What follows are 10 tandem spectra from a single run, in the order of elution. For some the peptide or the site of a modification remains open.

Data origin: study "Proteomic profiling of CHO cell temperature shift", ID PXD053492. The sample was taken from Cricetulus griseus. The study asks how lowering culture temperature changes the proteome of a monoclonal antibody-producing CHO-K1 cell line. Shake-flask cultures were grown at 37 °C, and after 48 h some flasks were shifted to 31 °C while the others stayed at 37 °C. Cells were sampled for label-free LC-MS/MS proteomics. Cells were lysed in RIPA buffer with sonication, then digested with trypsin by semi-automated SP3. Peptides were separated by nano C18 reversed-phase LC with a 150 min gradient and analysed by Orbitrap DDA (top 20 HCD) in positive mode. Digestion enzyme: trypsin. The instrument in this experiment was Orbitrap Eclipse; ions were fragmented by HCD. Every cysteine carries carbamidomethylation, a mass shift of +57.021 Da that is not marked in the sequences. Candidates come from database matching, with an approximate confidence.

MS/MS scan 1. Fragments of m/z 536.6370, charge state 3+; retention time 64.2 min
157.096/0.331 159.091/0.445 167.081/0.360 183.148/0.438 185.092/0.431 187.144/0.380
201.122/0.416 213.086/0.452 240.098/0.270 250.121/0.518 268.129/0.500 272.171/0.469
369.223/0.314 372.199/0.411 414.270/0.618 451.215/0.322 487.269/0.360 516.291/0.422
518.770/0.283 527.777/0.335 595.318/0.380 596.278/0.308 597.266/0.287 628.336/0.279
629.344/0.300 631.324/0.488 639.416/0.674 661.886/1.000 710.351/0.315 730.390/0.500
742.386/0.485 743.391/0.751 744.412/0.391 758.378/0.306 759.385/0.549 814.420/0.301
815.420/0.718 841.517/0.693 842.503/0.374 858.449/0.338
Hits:
* PSTPLDGVTTPKPLGK (90%)
Monoisotopic mass: 1606.8930 Da
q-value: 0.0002
Observed mass: 1606.889 Da
Peak annotations: 661.886 = y13^2+, 841.517 = y8, 639.416 = y6, 414.270 = y4, 268.129 = b3-H2O, 185.092 = b2, 167.081 = b2-H2O, 157.096 = a2

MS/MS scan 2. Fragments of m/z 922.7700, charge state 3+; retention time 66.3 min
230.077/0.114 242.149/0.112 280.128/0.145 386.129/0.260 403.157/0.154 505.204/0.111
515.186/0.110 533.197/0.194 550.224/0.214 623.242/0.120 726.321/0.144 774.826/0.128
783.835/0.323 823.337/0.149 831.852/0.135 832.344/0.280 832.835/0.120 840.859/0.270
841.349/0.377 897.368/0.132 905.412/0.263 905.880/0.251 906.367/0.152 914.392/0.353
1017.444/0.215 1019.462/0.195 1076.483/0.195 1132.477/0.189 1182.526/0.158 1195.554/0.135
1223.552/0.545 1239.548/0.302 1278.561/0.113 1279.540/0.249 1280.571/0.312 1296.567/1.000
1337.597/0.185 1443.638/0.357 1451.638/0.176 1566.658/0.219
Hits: unknown
Observed mass: 2765.288 Da

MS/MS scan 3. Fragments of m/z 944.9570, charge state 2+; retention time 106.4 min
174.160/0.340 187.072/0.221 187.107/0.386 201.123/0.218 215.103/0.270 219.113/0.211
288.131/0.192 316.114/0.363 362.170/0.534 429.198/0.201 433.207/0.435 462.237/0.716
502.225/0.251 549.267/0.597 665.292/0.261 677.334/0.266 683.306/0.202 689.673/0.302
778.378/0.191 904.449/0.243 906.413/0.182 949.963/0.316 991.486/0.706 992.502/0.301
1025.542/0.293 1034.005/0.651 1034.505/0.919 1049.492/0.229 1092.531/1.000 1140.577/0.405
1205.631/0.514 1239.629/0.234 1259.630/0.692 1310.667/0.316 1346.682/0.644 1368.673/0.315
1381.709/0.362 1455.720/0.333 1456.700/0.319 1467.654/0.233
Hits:
* DVFASYLTSNIQSPSMK at M+1 (99%)
Monoisotopic mass: 1886.9084 Da
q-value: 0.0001
Observed mass: 1887.899 Da (M+1 peak)
Peak annotations: 1092.531 = y10, 462.237 = y4, 991.486 = y9, 549.267 = y5, 362.170 = b3, 1205.631 = y11, 433.207 = b4, 187.107 = a2, 1455.720 = y13, 1368.673 = y12, 215.103 = b2, 677.334 = y6, 665.292 = b6-H2O, 502.225 = b5-H2O, 904.449 = y8, 219.113 = internal-FA, 683.306 = b6, 778.378 = b7-H2O

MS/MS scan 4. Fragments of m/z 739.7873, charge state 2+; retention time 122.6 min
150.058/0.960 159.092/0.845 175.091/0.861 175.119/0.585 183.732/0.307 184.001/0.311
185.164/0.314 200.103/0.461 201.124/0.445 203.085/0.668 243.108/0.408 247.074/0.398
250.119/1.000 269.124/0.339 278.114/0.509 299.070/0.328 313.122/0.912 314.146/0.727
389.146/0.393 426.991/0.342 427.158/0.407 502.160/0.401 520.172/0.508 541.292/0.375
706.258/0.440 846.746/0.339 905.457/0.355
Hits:
* AMDSDWFAQNYM (99%)
Monoisotopic mass: 1477.5642 Da
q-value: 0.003
Observed mass: 1477.560 Da
Peak annotations: 250.119 = internal-NY-CO, 150.058 = y1, 313.122 = y2, 175.091 = a2, 159.092 = Imm-W, 314.146 = internal-AQN, 203.085 = b2, 278.114 = internal-NY, 520.172 = b5, 200.103 = internal-AQ, 706.258 = b6, 243.108 = internal-QN, 427.158 = y3, 502.160 = b5-H2O, 247.074 = internal-MD, 389.146 = internal-SDW

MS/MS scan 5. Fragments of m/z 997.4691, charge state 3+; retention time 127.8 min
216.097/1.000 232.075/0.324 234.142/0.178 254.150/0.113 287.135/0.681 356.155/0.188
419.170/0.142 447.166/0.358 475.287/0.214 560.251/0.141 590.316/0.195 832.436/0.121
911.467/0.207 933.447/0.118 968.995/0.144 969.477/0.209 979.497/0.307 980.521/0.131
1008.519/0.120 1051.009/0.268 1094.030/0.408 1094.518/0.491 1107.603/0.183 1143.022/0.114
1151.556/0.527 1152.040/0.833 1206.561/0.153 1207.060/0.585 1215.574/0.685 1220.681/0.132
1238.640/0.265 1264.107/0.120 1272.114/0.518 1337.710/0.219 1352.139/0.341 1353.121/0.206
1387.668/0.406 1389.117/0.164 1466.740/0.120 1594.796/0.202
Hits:
* SQACIQDSYDNLQEVMKFEIDQLSK at M+1 (99%)
Monoisotopic mass: 2988.3845 Da
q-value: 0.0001
Observed mass: 2989.385 Da (M+1 peak)
Peak annotations: 216.097 = b2, 1215.574 = y20^2+, 287.135 = b3, 1207.060 = y20-NH3^2+, 1151.556 = y19^2+, 1272.114 = y21^2+, 1094.030 = y18^2+, 1387.668 = y23^2+, 447.166 = b4, 1352.139 = y22^2+, 232.075 = internal-AC, 979.497 = y8, 1238.640 = y10, 1337.710 = y11, 475.287 = y4, 911.467 = y15^2+, 1594.796 = y13, 590.316 = y5, 1107.603 = y9, 234.142 = y2, 1206.561 = y20-H2O^2+, 968.995 = y16^2+, 419.170 = a4, 560.251 = b5, 832.436 = y7, 1466.740 = y12, 1143.022 = y19-NH3^2+

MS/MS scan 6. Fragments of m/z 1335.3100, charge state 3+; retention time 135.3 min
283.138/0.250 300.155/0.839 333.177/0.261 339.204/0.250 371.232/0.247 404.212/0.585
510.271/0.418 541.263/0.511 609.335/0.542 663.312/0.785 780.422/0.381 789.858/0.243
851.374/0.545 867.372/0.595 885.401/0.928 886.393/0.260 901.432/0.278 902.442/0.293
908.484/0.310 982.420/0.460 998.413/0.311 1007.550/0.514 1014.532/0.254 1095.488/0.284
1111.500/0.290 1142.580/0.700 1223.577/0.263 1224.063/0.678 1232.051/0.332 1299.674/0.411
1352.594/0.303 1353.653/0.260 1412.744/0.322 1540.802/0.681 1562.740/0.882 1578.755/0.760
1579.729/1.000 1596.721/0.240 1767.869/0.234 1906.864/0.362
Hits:
* AIDVPGQVQVYELQP(+15.99)SNLESEQPLQEIMGMGAMAADK at M+1 (60%)
* AIDVPGQVQVYELQPSNLESEQPLQEIM(+15.99)GMGAMAADK at M+1 (15%)
* AIDVPGQVQVYELQPSNLESEQPLQEIMGM(+15.99)GAMAADK at M+1 (10%)
* something else (15%)
The fragments leave the site open.
Observed mass: 4002.908 Da (M+1 peak)
Peak annotations (first sequence): 1562.740 = y15, 300.155 = b3, 663.312 = y7, 1540.802 = b14, 404.212 = y4, 851.374 = y9, 609.335 = internal-PGQVQV, 1007.550 = b10, 982.420 = y10, 1299.674 = b12, 780.422 = b8, 1906.864 = y18, 1232.051 = y23^2+, 1412.744 = b13, 908.484 = b9, 1352.594 = y13, 1095.488 = y11, 333.177 = y3, 283.138 = internal-PGQ, 339.204 = internal-QPL

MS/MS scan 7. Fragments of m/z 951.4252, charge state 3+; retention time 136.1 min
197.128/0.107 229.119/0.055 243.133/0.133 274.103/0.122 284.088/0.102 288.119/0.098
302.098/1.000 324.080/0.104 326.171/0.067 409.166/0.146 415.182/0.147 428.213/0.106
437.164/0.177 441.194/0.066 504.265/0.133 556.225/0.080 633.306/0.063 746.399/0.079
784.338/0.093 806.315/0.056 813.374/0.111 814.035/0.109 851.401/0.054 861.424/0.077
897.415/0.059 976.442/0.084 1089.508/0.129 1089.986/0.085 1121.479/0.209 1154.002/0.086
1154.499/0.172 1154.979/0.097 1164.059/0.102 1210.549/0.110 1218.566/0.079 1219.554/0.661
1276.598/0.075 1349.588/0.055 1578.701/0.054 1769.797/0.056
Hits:
* DGELPVEDDIDLSDVELDDLEKDEL + a sodium ion in place of a proton (+21.982 Da) (site open) (40%)
* something else (60%)
Observed mass: 2851.254 Da
Peak annotations: 302.098 = b3, 1219.554 = y21^2+, 1121.479 = y19^2+, 415.182 = b4, 504.265 = y4, 243.133 = y2-H2O, 274.103 = a3, 1210.549 = y21-H2O^2+, 197.128 = internal-PV, 284.088 = b3-H2O, 976.442 = y8, 556.225 = internal-PVEDD, 746.399 = y6, 1218.566 = y10, 861.424 = y7, 326.171 = internal-PVE, 441.194 = internal-PVED, 633.306 = y5, 1769.797 = y15, 229.119 = internal-VE

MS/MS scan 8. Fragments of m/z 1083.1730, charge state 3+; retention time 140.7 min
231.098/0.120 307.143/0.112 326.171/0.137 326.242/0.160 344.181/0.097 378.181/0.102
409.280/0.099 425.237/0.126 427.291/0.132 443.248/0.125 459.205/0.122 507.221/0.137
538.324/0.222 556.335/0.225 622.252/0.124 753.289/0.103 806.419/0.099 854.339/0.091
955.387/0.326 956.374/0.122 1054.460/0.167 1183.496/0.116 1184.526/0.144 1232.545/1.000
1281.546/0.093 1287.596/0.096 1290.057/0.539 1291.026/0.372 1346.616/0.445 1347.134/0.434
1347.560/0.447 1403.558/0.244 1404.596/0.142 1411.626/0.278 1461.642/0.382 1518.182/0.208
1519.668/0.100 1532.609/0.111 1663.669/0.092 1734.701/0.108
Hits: unassigned
Observed mass: 3246.497 Da

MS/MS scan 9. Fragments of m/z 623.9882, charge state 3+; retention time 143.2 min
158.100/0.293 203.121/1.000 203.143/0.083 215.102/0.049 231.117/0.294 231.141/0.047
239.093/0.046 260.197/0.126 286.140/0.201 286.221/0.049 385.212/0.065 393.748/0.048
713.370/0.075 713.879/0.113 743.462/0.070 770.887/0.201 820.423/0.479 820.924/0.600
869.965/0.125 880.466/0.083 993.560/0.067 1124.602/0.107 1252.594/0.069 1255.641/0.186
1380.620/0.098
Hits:
* MVVDAVMMLDELLQLK with a sodium ion in place of a proton (+21.982 Da); the site is not settled (90%)
Observed mass: 1868.943 Da
Peak annotations: 203.121 = a2, 820.924 = y14^2+ 13C, 820.423 = y14^2+, 231.117 = b2, 770.887 = y13^2+, 286.140 = internal-VDA, 1255.641 = y10, 260.197 = y2, 869.965 = y15^2+, 1124.602 = y9, 880.466 = y7, 713.370 = y12^2+, 743.462 = y6, 993.560 = y8, 215.102 = internal-VD

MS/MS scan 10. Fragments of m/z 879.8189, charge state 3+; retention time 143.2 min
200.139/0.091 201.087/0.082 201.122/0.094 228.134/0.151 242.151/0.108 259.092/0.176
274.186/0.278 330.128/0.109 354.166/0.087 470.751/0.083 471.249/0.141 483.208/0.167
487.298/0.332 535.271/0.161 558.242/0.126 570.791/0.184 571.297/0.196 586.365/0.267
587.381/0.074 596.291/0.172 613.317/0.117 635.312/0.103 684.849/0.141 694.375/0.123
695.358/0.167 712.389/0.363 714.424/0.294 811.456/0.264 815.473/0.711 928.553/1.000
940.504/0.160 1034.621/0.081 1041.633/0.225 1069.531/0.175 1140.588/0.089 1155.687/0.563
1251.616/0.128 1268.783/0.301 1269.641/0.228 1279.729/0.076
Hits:
* QLEELVVEEAEVLNILTQVNVVR at M+1 (99%)
Monoisotopic mass: 2635.4432 Da
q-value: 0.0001
Observed mass: 2636.435 Da (M+1 peak)
Peak annotations: 928.553 = y8, 815.473 = y7, 1155.687 = y10, 712.389 = b6, 487.298 = y4, 1268.783 = y11, 714.424 = y6, 274.186 = y2, 586.365 = y5, 811.456 = b7, 1269.641 = b11, 1041.633 = y9, 259.092 = internal-EE, 1069.531 = b9, 596.291 = b5-NH3, 695.358 = b6-NH3, 483.208 = b4-NH3, 940.504 = b8, 228.134 = internal-LN, 1251.616 = b11-H2O, 694.375 = b6-H2O, 613.317 = b5, 330.128 = internal-EEA, 242.151 = b2, 200.139 = internal-LN-CO, 1140.588 = b10, 354.166 = b3-NH3, 201.087 = internal-EA